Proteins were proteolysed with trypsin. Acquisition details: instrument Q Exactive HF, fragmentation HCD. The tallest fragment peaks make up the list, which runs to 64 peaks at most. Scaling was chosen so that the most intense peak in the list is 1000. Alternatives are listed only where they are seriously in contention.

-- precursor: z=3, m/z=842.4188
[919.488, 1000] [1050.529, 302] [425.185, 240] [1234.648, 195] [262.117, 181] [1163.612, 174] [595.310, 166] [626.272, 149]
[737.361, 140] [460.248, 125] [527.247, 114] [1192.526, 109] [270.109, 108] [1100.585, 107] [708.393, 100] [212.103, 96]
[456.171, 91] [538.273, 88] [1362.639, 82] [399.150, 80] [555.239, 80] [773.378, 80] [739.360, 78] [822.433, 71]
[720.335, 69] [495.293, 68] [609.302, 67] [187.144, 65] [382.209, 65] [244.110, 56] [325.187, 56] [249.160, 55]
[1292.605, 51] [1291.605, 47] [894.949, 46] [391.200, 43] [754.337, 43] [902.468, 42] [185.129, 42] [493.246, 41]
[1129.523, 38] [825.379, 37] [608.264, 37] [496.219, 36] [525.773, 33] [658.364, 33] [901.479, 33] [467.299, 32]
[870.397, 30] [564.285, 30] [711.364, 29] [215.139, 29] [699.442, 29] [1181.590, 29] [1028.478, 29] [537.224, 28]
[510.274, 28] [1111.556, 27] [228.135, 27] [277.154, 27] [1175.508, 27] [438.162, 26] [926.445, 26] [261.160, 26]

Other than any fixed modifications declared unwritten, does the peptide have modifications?
No, nothing to report.

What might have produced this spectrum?
FNYIAQPGDEGVALMPNIGIYDK (99%)

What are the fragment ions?
y8 = 919.488 | y9 = 1050.529 | b3 = 425.185 | y11 = 1234.648 | b2 = 262.117 | y10 = 1163.612 | y5 = 595.310 | b6 = 737.361 | y8++ = 460.248 | b11 = 1192.526 | internal PGD = 270.109 | y6 = 708.393 | internal PN = 212.103 | internal PGDEG = 456.171 | b4 = 538.273 | b13 = 1362.639 | internal PGDE = 399.150 | internal PGDEGV = 555.239 | y7 = 822.433 | b6-NH3 = 720.335 | internal PNIGI = 495.293 | b5 = 609.302 | internal PNIG = 382.209 | b2-H2O = 244.110 | internal PNI = 325.187 | internal YI-CO = 249.160 | b12 13C = 1292.605 | b12 = 1291.605 | y17++ = 894.949 | internal NYI = 391.200 | y8-NH3 = 902.468 | internal IA = 185.129 | y9++ = 525.773 | y12-H2O++ = 658.364 | y8-H2O = 901.479 | a4 = 510.274 | internal NI = 228.135 | internal YI = 277.154 | b11-NH3 = 1175.508

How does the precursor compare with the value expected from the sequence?
The theoretical m/z is 842.4175, which gives an error of +1.5 ppm.

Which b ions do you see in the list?
b2, b3, b4, b5, b6, b11, b12 and b13.